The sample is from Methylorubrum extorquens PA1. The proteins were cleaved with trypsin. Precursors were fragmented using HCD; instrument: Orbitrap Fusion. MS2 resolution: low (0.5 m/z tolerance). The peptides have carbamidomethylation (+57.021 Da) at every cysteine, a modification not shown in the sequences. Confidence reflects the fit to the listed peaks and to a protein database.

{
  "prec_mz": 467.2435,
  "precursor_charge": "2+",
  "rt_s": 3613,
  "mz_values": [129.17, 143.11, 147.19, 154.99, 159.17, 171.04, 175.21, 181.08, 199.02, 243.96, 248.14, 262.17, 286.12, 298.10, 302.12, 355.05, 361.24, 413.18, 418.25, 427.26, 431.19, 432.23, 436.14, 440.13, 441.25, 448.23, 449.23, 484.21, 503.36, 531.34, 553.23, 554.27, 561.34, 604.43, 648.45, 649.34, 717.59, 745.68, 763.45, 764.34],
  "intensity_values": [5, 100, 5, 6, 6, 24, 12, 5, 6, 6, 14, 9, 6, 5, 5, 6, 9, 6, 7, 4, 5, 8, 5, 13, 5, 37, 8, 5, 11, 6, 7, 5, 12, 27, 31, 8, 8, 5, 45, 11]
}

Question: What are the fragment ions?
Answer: y1 +R at 175.21, y2 +S at 262.17, y3 +W at 448.23, y4 +L at 561.34, y5 +S at 648.45, y6 +D at 763.45, b2 +GL at 171.04, b3 +D at 286.12, y3-NH3 at 431.19, a2 at 143.11, Imm-W at 159.17, y3 M+1 at 449.23, y5 M+1 at 649.34, y6 M+1 at 764.34

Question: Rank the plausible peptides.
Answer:
1. GLDSLWSR (99%)

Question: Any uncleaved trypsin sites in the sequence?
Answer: No.